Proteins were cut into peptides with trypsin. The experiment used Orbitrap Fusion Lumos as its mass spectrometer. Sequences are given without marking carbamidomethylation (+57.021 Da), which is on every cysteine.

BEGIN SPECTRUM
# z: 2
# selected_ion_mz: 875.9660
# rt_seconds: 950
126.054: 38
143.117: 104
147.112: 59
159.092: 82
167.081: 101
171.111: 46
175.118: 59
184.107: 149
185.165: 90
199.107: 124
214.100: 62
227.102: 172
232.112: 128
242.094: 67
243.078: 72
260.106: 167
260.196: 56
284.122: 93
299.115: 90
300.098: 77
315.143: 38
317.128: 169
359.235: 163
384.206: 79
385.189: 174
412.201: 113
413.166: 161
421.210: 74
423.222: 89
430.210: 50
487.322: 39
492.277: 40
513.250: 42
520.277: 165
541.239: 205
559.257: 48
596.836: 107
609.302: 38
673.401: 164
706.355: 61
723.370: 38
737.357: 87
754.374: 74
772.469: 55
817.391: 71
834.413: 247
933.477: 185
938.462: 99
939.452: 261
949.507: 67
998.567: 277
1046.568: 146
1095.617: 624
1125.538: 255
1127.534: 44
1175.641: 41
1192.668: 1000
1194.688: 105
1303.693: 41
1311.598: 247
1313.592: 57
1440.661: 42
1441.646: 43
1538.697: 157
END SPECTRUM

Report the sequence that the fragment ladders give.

Given a precursor m/z of 875.9660 and a charge of 2+, the neutral mass equals 1749.917 Da.

Beginning at water plus a proton (19.018), read the y ions from the C-terminus:
y1 147.112: +128.094 = K
y2 260.196: +113.084 = L/I
y4 487.322: +227.126 = a gap that could be A + R, or L/I + N, or Q + V
y5 673.401: +186.079 = W
y6 772.469: +99.068 = V
y8 998.567: +226.098 = a gap that could be E + P
y9 1095.617: +97.050 = P
y10 1192.668: +97.051 = P
MH+ minus the last y ion: 558.26 = residues left unassigned

The b ladder begins at 1.007 (a proton) and is read from the N-terminus:
b2 260.106: +259.099 = a gap that could be C(+57.02) + V, or M + Q
b3 317.128: +57.022 = G
b4 430.210: +113.082 = L/I
b5 559.257: +129.047 = E

These steps get as far as (259.099 Da)GLEPP(226.098 Da)VW(227.126 Da)LK, leaving the gaps open. Mass does not tell L from I, so L stands for either.

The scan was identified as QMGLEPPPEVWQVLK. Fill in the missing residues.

259.099: QM, 259.099 by calculation
226.098: PE, 226.095 by calculation
227.126: QV, 227.127 by calculation
Whole peptide: calculated 1749.912 Da, measured 1749.917.

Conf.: confident
Identified fragments: 147.112 y1; 260.196 y2; 487.322 y4; 673.401 y5; 772.469 y6; 998.567 y8; 1095.617 y9; 1192.668 y10; 596.836 y10^2; 260.106 b2; 317.128 b3; 430.210 b4; 559.257 b5; 1175.641 y10-17; 1303.693 y11-18; 242.094 b2-18; 243.078 b2-17; 299.115 b3-18; 300.098 b3-17; 412.201 b4-18; 541.239 b5-18; 232.112 a2; 143.117 internal GL-28; 171.111 internal GL; 199.107 internal EP-28; 227.102 internal EP; 315.143 internal WQ; 421.210 internal EPPP; 423.222 internal PPEV; 520.277 internal PPPEV; 609.302 internal PPEVW; 706.355 internal PPPEVW; 737.357 internal PPEVWQ; 159.092 W immonium